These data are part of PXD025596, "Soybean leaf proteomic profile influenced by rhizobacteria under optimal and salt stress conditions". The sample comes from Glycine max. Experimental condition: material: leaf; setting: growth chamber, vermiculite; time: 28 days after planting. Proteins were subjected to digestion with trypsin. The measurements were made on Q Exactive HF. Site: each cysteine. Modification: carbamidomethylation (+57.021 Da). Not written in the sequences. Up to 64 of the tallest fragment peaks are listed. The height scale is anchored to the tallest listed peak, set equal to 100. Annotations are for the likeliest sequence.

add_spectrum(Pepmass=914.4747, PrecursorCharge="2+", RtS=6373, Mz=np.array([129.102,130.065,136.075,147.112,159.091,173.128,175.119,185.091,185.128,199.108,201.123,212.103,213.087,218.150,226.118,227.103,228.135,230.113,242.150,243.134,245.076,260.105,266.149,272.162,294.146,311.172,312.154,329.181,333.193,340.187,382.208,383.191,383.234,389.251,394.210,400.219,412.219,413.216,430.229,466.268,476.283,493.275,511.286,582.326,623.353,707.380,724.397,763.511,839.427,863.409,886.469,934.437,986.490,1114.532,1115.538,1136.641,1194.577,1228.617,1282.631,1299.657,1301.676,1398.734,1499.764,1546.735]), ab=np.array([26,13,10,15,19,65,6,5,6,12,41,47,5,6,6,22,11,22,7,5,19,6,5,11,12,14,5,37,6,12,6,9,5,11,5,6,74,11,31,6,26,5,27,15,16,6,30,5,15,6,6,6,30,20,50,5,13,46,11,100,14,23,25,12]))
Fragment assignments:
  147.112 y1
  389.251 y3
  476.283 y4
  623.353 y5
  724.397 y6
  839.427 y7
  986.490 y8
  1115.538 y9
  1228.617 y10
  1299.657 y11
  1398.734 y12
  1499.764 y13
  201.123 b2
  329.181 b3
  430.229 b4
  129.102 y1-H2O
  707.380 y6-NH3
  1282.631 y11-NH3
  311.172 b3-H2O
  312.154 b3-NH3
  412.219 b4-H2O
  511.286 b5-H2O
  582.326 b6-H2O
  173.128 a2
  185.128 int. AI
  212.103 int. QT-H2O
  230.113 int. QT
  242.150 int. LQ
  243.134 int. IE
  272.162 int. TVA
  400.219 int. QTVA
Potential peptides:
#1 SLQTVAIEFDTFSNKK (secure, 99%)
Modifications: none | Formula: C82H130N20O27 | Monoisotopic mass: 1826.9414 Da | Intensity explained: 73% | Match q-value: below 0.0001 | Observed mass: 1826.935 Da